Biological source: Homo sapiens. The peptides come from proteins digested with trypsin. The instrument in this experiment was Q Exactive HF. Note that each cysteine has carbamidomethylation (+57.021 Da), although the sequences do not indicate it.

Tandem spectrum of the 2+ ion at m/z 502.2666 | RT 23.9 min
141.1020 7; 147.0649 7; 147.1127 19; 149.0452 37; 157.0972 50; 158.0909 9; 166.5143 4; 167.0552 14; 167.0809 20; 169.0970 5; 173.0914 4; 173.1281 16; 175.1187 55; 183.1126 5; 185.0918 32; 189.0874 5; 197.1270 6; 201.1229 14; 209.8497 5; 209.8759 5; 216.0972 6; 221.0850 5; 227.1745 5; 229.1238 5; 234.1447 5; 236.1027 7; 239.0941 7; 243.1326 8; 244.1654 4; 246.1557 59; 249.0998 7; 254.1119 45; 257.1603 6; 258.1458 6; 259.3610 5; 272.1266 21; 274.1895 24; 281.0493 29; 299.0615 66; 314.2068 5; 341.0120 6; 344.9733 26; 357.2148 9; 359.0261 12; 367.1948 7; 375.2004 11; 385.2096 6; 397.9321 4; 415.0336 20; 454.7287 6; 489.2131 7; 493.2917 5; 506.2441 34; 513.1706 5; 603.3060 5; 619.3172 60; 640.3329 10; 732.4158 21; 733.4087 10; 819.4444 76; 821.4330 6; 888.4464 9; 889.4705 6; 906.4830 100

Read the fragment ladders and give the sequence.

The neutral mass calculated from the precursor m/z 502.2666 and charge 2+ is 1002.519 Da.

Reading from the C-terminal end, the y series starts at water plus a proton (19.018):
y1 175.1187: +156.1009 = R
y2 246.1557: +71.0370 = A
y3 375.2004: +129.0447 = E
y4 506.2441: +131.0437 = M
y5 619.3172: +113.0731 = L/I
y6 732.4158: +113.0986 = L/I
y7 819.4444: +87.0286 = S
y8 906.4830: +87.0386 = S
What is left from the last y ion to MH+: 97.04 = P

Starting from a proton (1.007), the b series reads from the N-terminus:
b2 185.0918: +184.0845 = a gap that may be P + S (this step gives no order)
b3 272.1266: +87.0348 = S
b4 385.2096: +113.0830 = L/I

Record: peptide PSSILMEAR, matched; mass 1002.517 Da, calculated. Telling L from I takes more than these masses.

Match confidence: 99%
Assignments:
mz,ion
157.0972,a2
158.0909,y1-NH3
167.0809,b2-H2O
173.1281,SI-CO internal
175.1187,y1
183.1126,SI-H2O internal
185.0918,b2
201.1229,SI internal
227.1745,IL internal
246.1557,y2
254.1119,b3-H2O
272.1266,b3
314.2068,SIL internal
357.2148,a4
367.1948,b4-H2O
375.2004,y3
385.2096,b4
489.2131,y4-NH3
506.2441,y4
619.3172,y5
732.4158,y6
819.4444,y7
888.4464,y8-H2O
906.4830,y8